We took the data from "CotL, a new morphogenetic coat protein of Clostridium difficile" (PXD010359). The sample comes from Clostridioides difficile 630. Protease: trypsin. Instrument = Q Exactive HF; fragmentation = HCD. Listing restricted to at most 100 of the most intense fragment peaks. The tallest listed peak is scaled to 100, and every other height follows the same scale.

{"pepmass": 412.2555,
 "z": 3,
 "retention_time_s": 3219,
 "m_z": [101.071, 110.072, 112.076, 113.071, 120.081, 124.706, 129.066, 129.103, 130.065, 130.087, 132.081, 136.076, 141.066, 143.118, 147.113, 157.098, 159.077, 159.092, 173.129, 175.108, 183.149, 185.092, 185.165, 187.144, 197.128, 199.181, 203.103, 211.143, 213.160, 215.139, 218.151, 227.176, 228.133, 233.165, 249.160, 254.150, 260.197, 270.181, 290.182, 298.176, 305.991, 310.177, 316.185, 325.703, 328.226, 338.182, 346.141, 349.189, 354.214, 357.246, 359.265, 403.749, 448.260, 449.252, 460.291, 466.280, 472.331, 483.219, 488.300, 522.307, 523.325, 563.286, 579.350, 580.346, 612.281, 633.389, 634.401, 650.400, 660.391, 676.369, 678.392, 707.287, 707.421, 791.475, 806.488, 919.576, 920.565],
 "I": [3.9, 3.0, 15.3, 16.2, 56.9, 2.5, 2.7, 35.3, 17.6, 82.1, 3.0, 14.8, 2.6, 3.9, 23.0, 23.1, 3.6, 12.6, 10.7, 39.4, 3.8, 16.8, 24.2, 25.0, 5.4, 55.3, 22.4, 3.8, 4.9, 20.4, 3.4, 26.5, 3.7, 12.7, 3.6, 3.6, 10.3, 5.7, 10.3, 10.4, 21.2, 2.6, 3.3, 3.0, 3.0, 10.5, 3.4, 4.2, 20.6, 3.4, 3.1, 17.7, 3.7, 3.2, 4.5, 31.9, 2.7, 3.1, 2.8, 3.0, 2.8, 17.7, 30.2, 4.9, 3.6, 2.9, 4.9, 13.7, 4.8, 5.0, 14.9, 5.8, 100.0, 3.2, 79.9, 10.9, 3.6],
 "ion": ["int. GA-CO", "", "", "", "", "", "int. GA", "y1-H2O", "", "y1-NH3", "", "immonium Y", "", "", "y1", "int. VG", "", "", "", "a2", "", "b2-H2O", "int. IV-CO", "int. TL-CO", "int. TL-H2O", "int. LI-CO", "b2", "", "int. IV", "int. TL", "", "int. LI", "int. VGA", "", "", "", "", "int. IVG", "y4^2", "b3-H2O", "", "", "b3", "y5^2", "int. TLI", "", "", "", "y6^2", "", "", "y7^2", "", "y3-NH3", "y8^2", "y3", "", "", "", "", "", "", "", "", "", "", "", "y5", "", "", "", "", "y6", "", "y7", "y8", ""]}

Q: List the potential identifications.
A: TTLIVGAIYRK
Confidence: very high

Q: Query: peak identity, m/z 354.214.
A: The peak at m/z 354.214 is y6^2: the last 6 residues (GAIYRK), charge 2+.

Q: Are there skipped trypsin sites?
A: 1 altogether: after R10.

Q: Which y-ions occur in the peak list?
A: y1, y3, y4, y5, y6, y7 and y8.